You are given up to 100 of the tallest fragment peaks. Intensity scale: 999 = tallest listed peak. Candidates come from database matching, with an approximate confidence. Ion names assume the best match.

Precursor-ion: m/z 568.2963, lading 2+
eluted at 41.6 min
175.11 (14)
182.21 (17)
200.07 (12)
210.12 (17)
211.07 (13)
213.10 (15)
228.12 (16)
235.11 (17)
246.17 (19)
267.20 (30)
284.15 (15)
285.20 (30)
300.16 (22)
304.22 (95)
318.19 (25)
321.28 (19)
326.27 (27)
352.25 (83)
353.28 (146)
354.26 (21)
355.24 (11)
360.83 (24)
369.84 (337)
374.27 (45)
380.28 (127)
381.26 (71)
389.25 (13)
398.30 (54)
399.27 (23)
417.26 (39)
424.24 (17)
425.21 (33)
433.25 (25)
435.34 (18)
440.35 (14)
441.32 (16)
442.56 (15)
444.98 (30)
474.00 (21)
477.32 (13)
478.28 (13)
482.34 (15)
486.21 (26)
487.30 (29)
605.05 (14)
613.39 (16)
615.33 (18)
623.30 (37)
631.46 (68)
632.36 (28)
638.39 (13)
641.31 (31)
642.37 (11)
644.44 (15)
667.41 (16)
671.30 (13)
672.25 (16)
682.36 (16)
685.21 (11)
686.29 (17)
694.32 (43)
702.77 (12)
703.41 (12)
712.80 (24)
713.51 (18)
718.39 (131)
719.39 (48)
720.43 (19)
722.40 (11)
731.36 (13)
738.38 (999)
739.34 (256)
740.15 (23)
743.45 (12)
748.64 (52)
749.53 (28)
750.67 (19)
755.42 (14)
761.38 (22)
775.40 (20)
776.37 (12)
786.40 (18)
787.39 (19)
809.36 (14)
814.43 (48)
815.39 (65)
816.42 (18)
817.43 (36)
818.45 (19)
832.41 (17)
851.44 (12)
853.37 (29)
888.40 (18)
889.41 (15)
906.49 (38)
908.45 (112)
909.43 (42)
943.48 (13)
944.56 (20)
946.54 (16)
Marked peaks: {"y2": 304.22, "y3": 433.25, "y5": 641.31, "y6": 738.38, "y6(2+)": 369.84, "y8": 908.45, "b3": 285.20, "b4": 398.30, "b6": 632.36, "b7(2+)": 352.25, "y4-18": 486.21, "y4-17": 487.30, "y5-18": 623.30, "b3-18": 267.20, "b4-18": 380.28, "b8-18": 814.43, "b8-17": 815.39, "y5 isotope": 642.37, "y6 isotope": 739.34, "b8-17 isotope": 816.42, "y8 isotope": 909.43}
First choice: QVGIPHAEER
Confidence: confident
Mods: none; Monoisotopic mass: 1134.5782 Da; Precursor mass error: -0.1 ppm; Explained intensity: 57%; Protein: ABC transporter ATP-binding protein (B9G79_12630, A0A1Z3NA97); Measured neutral mass: 1134.578 Da; Order taken from the database: Q1-V2, E9-R10

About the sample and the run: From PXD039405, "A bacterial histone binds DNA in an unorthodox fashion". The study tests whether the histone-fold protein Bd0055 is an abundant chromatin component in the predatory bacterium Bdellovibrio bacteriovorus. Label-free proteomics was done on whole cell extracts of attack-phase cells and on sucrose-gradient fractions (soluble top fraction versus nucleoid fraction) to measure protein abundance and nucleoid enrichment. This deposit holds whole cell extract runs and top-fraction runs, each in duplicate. Conditions of this sample: organism: Bdellovibrio bacteriovorus; material: cells; extract: sucrose gradient top fraction (soluble cytosolic proteins); method: LTQ Orbitrap Velos, CID, 120 min stepped gradient. Proteolytic enzyme: trypsin. The method of fragmentation was CID. Fragment tolerance: 0.5 m/z.